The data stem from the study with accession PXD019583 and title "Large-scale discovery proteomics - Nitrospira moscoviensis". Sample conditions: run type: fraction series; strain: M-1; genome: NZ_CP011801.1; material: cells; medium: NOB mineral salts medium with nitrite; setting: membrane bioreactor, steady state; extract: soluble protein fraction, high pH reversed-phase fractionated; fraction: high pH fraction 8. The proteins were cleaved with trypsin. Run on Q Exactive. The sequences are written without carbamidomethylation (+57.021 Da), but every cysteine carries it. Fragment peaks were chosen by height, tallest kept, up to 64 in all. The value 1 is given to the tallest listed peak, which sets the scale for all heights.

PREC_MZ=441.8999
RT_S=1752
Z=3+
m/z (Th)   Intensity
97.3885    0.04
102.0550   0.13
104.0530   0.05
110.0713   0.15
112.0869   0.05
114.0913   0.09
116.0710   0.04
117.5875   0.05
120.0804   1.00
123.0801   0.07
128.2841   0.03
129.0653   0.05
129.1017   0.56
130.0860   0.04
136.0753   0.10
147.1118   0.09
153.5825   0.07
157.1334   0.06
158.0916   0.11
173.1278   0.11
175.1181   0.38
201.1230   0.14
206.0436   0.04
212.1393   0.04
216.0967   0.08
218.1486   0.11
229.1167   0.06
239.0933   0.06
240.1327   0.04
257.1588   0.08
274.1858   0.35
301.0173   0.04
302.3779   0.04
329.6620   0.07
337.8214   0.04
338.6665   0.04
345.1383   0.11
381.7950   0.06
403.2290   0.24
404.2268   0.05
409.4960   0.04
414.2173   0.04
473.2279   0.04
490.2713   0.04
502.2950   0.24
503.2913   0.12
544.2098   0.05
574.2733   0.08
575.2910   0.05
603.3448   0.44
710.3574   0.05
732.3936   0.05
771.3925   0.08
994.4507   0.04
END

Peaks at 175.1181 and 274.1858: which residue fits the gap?
The gap equals 99.0677 and corresponds to valine (V), which has a residue mass of 99.0684.

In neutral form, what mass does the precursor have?
The value is 1322.678 Da, the product of (m/z − 1.00728) and 3.

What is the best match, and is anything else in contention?
#1 TKTNEFTVEVR, 98%

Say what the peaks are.
- 102.06: imm(E)
- 112.09: imm(R-NH3)
- 120.08: imm(F)
- 158.09: y1-NH3
- 173.13: int TV-CO
- 175.12: y1
- 201.12: int TV
- 212.14: b2-H2O
- 216.10: int TN
- 229.12: int VE
- 257.16: y2-NH3
- 274.19: y2
- 345.14: int TNE
- 403.23: y3
- 502.30: y4
- 574.27: b5
- 575.29: b10 2+
- 603.34: y5
- 732.39: y6-H2O

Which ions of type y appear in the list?
y1, y2, y3, y4 and y5.

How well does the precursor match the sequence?
Calculation gives m/z 441.9016, hence an error of -3.9 ppm.

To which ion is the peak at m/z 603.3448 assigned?
m/z 603.3448 is identified as y5, representing the last 5 residues (TVEVR), charge 1+.

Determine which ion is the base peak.
m/z 120.0804 is due to imm(F), that is, the immonium ion of phenylalanine.